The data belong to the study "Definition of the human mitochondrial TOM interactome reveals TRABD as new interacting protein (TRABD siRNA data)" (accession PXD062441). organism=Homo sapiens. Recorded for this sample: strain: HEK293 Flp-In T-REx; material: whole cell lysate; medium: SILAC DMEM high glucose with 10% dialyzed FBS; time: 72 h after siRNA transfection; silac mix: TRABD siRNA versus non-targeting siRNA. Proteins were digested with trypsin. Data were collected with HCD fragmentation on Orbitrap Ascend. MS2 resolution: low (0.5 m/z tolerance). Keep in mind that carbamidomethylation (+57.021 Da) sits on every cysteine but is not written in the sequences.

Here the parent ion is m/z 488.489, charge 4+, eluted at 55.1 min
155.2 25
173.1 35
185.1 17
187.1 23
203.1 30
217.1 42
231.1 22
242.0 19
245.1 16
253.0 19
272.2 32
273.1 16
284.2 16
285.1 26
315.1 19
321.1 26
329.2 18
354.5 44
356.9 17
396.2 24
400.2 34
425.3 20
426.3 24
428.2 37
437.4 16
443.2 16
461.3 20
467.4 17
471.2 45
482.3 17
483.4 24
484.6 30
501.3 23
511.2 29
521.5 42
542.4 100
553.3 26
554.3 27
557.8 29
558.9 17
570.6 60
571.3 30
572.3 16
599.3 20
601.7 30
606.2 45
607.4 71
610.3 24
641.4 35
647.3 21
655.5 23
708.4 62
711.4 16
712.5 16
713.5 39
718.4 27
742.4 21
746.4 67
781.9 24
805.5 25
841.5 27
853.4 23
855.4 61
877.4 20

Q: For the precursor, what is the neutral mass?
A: By the relation M = (m/z − 1.00728) × 4, M is 1949.927 Da.

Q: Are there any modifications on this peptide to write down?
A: Yes, the following: a heavy SILAC label on K16.

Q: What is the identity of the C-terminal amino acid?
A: Lysine, i.e. K.

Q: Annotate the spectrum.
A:
155.2  y1
315.1  y2
443.2  y3
571.3  y4
708.4  y5
855.4  y6
428.2  y6^2+
542.4  y8^2+
606.2  y10^2+
713.5  y12^2+
781.9  y13^2+
242.0  b2
641.4  b5
553.3  y4-H2O
554.3  y4-NH3
570.6  y9^2+ or y14^3+

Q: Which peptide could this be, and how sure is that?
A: {"LQFHDVAGDIFHQQCK(+8.01)": 0.99}

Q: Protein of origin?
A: Glucose-6-phosphate 1-dehydrogenase (G6PD, P11413), residues 371 to 386.

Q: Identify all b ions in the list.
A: b2 and b5.

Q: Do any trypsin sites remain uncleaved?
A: It has none.